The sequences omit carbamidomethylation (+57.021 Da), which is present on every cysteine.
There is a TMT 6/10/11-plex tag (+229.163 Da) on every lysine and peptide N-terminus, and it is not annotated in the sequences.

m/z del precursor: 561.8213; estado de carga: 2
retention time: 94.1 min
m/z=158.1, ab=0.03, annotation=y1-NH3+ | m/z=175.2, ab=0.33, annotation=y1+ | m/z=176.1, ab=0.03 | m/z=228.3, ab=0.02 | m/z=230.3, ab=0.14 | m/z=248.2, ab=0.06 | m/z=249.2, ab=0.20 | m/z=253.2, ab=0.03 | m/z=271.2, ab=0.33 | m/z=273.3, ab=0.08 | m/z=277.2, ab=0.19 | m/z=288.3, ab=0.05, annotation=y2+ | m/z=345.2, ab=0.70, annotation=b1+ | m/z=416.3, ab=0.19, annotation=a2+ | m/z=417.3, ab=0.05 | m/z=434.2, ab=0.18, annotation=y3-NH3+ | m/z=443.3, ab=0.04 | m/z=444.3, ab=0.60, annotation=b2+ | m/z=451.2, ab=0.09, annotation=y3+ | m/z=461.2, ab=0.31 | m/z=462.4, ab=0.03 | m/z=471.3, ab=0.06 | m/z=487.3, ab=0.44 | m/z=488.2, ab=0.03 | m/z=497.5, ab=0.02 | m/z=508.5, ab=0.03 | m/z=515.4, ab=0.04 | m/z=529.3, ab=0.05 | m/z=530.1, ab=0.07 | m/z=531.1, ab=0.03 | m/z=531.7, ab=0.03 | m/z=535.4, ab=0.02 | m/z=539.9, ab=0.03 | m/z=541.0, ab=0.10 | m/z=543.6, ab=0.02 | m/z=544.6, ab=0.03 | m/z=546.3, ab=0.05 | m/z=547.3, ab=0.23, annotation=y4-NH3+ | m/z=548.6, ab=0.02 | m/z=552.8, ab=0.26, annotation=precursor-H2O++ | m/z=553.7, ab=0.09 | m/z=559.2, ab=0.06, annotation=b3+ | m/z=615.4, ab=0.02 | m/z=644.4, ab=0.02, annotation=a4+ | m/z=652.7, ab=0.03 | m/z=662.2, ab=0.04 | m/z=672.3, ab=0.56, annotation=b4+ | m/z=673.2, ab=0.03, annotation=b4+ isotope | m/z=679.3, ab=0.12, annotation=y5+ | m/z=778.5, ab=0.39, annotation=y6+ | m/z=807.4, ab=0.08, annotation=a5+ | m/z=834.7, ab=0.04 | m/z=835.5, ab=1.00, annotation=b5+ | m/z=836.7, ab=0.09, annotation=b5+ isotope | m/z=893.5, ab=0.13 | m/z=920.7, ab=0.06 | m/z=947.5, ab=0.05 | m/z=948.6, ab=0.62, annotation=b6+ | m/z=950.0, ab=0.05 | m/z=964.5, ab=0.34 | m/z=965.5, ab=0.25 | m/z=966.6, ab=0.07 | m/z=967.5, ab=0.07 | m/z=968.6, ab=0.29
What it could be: {"DVDLYLR": "confident"}
Mods: only the fixed ones
Formula: C48[13C]4H84N11[15N]O15
Calculated mass: 1121.6284 Da
Precursor mass error: -0.3 ppm
Matched intensity: 58%
Source protein: EGF-like domain-containing protein (PAPYR_5068, A0ABQ8UMT4)
Location: 495-501
Organism: Paratrimastix pyriformis
Observed mass: 1121.628 Da
Stretches of unproven order: none

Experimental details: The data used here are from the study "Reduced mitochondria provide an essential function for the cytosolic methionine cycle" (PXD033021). Sampled organism(s): Paratrimastix pyriformis. For digestion, trypsin was used. How were the spectra acquired? On Orbitrap Fusion, using CID. Fragment m/z values are accurate only to about 0.5.